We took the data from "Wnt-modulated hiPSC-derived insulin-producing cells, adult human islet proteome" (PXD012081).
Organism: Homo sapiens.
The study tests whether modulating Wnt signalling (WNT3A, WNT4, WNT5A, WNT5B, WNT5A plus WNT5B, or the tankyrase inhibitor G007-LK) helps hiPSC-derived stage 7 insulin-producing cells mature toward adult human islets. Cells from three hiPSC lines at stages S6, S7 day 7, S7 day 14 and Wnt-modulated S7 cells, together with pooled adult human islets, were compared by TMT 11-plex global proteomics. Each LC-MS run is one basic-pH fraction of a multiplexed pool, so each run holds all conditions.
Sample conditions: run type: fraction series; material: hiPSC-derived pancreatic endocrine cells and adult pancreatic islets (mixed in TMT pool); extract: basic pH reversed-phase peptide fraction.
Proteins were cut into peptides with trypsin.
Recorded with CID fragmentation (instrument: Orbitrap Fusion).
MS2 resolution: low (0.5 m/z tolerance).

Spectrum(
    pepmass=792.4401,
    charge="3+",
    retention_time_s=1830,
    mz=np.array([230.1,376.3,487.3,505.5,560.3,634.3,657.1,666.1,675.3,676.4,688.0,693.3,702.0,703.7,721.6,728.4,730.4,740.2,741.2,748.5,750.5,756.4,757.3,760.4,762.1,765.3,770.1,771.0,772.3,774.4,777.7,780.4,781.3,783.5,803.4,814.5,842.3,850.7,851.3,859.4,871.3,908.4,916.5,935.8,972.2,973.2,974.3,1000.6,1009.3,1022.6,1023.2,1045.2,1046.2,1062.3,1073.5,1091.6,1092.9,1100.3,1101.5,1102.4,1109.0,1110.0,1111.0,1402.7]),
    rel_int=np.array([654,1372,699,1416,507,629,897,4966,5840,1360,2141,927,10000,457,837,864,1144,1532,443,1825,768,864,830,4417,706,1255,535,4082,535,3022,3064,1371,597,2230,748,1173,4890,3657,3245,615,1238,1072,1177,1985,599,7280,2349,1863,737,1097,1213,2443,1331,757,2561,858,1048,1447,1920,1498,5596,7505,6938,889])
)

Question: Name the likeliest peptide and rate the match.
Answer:
* (tmt)-TTQDQLEK(tmt)PQNEEK(tmt): 99%

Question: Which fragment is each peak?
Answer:
  376.3 y1+
  634.3 y3+
  748.5 y4+
  973.2 y6+
  666.1 y7++
  730.4 y8++
  850.7 y10++
  908.4 y11++
  972.2 y12++
  1023.2 y13++
  560.3 b3+
  675.3 b4+
  803.4 b5+
  916.5 b6+
  1402.7 b8+
  702.0 b8++
  750.5 b9++
  814.5 b10++
  871.3 b11++
  935.8 b12++
  1000.6 b13++
  859.4 y5-NH3+
  657.1 b4-H2O+ or y7-H2O++
  693.3 b8-NH3++ or b8-H2O++
  676.4 b4+ iso1
  974.3 y6+ iso1

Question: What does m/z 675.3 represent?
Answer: m/z 675.3, ion b4+, the first 4 residues (TTQD), charge 1+.

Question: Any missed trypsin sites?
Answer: No site was missed.

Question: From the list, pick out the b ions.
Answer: b3, b4, b5, b6, b8, b9, b10, b11, b12 and b13.

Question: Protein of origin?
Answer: cAMP-dependent protein kinase inhibitor beta (PKIB, Q9C010), residues 65 to 78.